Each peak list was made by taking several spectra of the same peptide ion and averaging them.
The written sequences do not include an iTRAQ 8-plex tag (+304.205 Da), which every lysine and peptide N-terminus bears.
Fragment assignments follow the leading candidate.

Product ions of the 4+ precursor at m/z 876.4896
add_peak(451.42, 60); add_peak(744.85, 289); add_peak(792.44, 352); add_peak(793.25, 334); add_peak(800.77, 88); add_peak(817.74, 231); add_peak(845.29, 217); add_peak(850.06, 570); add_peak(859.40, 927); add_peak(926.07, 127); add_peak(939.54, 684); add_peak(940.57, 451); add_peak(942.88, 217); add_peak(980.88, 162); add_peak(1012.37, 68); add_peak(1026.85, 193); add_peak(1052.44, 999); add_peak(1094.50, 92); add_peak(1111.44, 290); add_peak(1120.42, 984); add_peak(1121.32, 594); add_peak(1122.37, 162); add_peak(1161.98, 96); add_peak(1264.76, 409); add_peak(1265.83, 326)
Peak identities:
* 859.40 = y13²⁺
* 1120.42 = y18²⁺
* 939.54 = b6
* 1052.44 = b7 +I
* 1264.76 = b9 +LV
* 744.85 = b11²⁺ +HS
* 1111.44 = y18-H2O²⁺
* 1026.85 = b17-H2O²⁺
* 942.88 = y15-H2O²⁺ or y15-NH3²⁺
* 940.57 = b6 iso1
* 1265.83 = b9 iso1
Peptide: DFGSIDILVHSLANGPEVSKPLLETSR [60%]

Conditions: The sample was prepared from Arabidopsis thaliana. Precursor fragmentation: CID. Low-resolution MS/MS; allow 0.5 m/z on fragment masses.